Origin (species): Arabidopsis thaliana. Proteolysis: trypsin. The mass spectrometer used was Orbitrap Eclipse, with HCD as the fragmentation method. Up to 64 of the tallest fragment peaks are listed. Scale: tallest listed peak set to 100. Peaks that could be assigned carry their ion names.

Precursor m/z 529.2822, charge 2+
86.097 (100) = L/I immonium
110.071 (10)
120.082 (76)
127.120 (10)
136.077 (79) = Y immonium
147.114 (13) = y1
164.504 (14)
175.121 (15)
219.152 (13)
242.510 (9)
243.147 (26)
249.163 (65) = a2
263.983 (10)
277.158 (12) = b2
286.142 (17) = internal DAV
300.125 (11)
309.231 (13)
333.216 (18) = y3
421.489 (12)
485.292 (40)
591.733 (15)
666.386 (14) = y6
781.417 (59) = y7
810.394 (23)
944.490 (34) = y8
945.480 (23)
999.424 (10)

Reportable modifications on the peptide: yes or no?
None to report.

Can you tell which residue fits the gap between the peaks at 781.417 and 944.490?
The separation is 163.073, consistent with tyrosine (Y) at residue mass 163.063.

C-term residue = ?
Lysine (K)

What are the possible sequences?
{"IYDAVYSVK": "99%"}

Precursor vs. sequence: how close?
The theoretical value, m/z 529.2819, yields a relative error of +0.6 ppm.

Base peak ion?
The identity of the m/z 86.097 peak is L/I immonium: the immonium ion of leucine or isoleucine.

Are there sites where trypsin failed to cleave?
No.